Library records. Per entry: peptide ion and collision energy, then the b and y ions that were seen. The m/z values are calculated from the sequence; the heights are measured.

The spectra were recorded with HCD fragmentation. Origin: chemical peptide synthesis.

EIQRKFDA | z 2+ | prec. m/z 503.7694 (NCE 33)
- mass:764.4050 int:100 id:y6
- mass:459.2456 int:89 id:b7++
- mass:655.3886 int:41 id:b5
- mass:439.2481 int:32 id:y7++
- mass:205.0819 int:26 id:y2
- mass:401.7321 int:26 id:b6++
- mass:382.7061 int:18 id:y6++
- mass:636.3464 int:18 id:y5
- mass:802.4570 int:17 id:b6
- mass:527.2936 int:12 id:b4
- mass:243.1339 int:10 id:b2
- mass:877.4890 int:9 id:y7
- mass:480.2453 int:8 id:y4

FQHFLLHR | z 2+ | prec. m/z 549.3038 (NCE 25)
- mass:411.7403 int:100 id:y6++
- mass:822.4733 int:47 id:y6
- mass:685.4144 int:30 id:y5
- mass:413.1932 int:17 id:b3
- mass:276.1343 int:16 id:b2
- mass:538.3460 int:14 id:y4
- mass:175.1190 int:10 id:y1
- mass:425.2619 int:10 id:y3
- mass:475.7696 int:9 id:y7++
- mass:312.1779 int:8 id:y2
- mass:560.2616 int:7 id:b4
- mass:923.4886 int:5 id:b7
- mass:673.3456 int:4 id:b5
- mass:786.4297 int:4 id:b6

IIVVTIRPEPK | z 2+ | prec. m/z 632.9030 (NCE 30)
- mass:1038.6306 int:100 id:y9
- mass:227.1754 int:88 id:b2
- mass:939.5622 int:65 id:y8
- mass:519.8190 int:63 id:y9++
- mass:840.4938 int:60 id:y7
- mass:326.2438 int:33 id:b3
- mass:244.1656 int:30 id:y2
- mass:576.3610 int:25 id:y10++
- mass:1021.6404 int:25 id:b9
- mass:739.4461 int:16 id:y6
- mass:470.2847 int:13 id:y8++
- mass:147.1128 int:12 id:y1
- mass:626.3621 int:8 id:y5
- mass:1151.7147 int:5 id:y10
- mass:420.7505 int:3 id:y7++
- mass:425.3122 int:3 id:b4
- mass:526.3599 int:2 id:b5

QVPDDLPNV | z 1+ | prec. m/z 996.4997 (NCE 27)
- mass:769.3727 int:100 id:y7
- mass:329.1819 int:80 id:y3
- mass:668.3250 int:57 id:b6
- mass:442.2660 int:9 id:y4
- mass:555.2409 int:5 id:b5
- mass:228.1343 int:4 id:b2
- mass:879.4207 int:3 id:b8
- mass:232.1292 int:2 id:y2
- mass:440.2140 int:2 id:b4
- mass:557.2930 int:2 id:y5
- mass:765.3777 int:2 id:b7

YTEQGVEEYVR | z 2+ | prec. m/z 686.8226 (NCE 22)
- mass:851.4258 int:100 id:y7
- mass:695.3359 int:78 id:y5
- mass:678.3093 int:72 id:b6
- mass:1108.5270 int:53 id:y9
- mass:979.4843 int:52 id:y8
- mass:265.1183 int:41 id:b2
- mass:554.7671 int:29 id:y9++
- mass:566.2933 int:27 id:y4
- mass:522.2195 int:26 id:b4
- mass:437.2507 int:21 id:y3
- mass:605.2910 int:19 id:y10++
- mass:794.4043 int:18 id:y6
- mass:579.2409 int:13 id:b5
- mass:394.1609 int:12 id:b3
- mass:490.2458 int:9 id:y8++
- mass:1209.5746 int:9 id:y10
- mass:807.3519 int:6 id:b7
- mass:936.3945 int:6 id:b8

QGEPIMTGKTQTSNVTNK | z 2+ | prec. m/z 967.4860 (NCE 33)
- mass:810.4247 int:100 id:y15++
- mass:1278.6648 int:51 id:y12
- mass:315.1299 int:48 id:b3
- mass:362.2034 int:46 id:y3
- mass:1177.6172 int:36 id:y11
- mass:1409.7053 int:34 id:y13
- mass:992.5007 int:31 id:y9
- mass:261.1557 int:29 id:y2
- mass:662.3468 int:21 id:y6
- mass:147.1128 int:18 id:y1
- mass:763.3945 int:17 id:y7
- mass:1619.8422 int:17 id:y15
- mass:186.0873 int:16 id:b2
- mass:705.3563 int:16 id:y13++
- mass:525.2667 int:12 id:b5
- mass:656.3073 int:11 id:b6
- mass:891.4531 int:10 id:y8
- mass:639.8361 int:6 id:y12++
- mass:903.4567 int:6 id:y17++
- mass:461.2718 int:5 id:y4
- mass:575.3148 int:5 id:y5
- mass:589.3122 int:4 id:y11++
- mass:757.3549 int:4 id:b7
- mass:412.1827 int:3 id:b4
- mass:814.3763 int:3 id:b8

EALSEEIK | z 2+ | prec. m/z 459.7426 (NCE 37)
- mass:605.3141 int:100 id:y5
- mass:260.1969 int:63 id:y2
- mass:147.1128 int:44 id:y1
- mass:518.2820 int:22 id:y4
- mass:718.3981 int:20 id:y6
- mass:201.0870 int:18 id:b2
- mass:389.2395 int:17 id:y3
- mass:789.4352 int:5 id:y7
- mass:530.2457 int:2 id:b5
- mass:359.7027 int:1 id:y6++